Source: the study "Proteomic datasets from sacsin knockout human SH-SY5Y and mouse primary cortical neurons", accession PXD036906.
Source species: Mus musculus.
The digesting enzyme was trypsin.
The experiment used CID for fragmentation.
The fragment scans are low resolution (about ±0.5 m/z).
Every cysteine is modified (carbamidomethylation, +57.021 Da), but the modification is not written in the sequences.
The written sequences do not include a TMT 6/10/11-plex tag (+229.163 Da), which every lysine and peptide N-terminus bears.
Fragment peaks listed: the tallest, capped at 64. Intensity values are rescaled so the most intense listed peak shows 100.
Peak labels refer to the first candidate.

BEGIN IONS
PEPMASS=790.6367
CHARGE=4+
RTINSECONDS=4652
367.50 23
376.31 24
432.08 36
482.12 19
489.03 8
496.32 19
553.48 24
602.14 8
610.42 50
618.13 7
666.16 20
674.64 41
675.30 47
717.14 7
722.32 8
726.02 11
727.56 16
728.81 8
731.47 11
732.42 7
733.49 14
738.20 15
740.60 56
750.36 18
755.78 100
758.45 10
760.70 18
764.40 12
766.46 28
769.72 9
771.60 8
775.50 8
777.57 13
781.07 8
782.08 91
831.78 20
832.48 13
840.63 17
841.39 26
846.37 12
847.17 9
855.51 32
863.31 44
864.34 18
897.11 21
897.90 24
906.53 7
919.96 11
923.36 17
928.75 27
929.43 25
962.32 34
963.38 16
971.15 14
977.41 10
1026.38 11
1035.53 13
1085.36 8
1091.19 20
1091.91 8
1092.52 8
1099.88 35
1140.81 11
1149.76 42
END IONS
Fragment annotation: 376.31 [y1 +K]; 733.49 [y2 +K]; 496.32 [y4++ +EE]; 553.48 [y5++ +N]; 610.42 [y6++ +N]; 740.60 [y8++ +ME]; 855.51 [y10++ +ET]; 919.96 [y11++ +E]; 977.41 [y12++ +D]; 1099.88 [y14++ +ED]; 766.46 [y15+++ +V]; 750.36 [b5]; 863.31 [b6 +I]; 962.32 [b7 +V]; 726.02 [b11++]; 840.63 [b13++ +ET]; 906.53 [b14++ +M]; 971.15 [b15++ +E]; 1085.36 [b17++ +NN]; 1149.76 [b18++ +E]; 831.78 [b13-H2O++]; 722.32 [a5]; 432.08 [b6++ or y3++]; 846.37 [b6-NH3 or y10-H2O++]; 864.34 [b6 M+1]; 963.38 [b7 M+1]
Best candidate: YQGDGIVEDDEETMENNEEKK (confident, 99%)
Chemical formula: C124[13C]12H214N29[15N]3O51S
Theoretical neutral mass: 3158.5170 Da
Explained intensity: 45%
Bond coverage: 14 of 20
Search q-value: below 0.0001
From protein: Bcl-2-associated transcription factor 1 (Bclaf1, Q8K019)
Protein positions: 891-911
Observed mass: 3158.518 Da
Order not fixed by the main ion series: Y1-G5, E8-D9, E12-T13